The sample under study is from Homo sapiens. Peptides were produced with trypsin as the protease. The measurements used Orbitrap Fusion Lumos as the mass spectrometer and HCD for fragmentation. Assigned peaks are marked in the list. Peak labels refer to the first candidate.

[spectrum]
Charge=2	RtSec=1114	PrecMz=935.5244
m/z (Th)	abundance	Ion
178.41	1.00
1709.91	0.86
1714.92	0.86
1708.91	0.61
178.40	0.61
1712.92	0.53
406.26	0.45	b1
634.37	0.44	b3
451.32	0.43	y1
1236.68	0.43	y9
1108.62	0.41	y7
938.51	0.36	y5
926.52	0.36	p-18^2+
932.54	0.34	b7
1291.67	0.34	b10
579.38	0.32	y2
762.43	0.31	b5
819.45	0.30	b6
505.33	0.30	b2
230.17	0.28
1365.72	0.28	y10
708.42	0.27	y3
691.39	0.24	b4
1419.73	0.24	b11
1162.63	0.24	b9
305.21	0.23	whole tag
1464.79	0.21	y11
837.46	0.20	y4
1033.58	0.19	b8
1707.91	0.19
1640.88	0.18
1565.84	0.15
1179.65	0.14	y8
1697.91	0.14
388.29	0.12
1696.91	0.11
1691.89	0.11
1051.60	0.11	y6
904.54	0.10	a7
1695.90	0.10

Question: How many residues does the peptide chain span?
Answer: Residues: 12.

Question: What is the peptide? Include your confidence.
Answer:
  [TMTpro]-TVEGAGLTEEQK[TMTpro] - 0.99

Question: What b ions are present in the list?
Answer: b1, b2, b3, b4, b5, b6, b7, b8, b9, b10 and b11.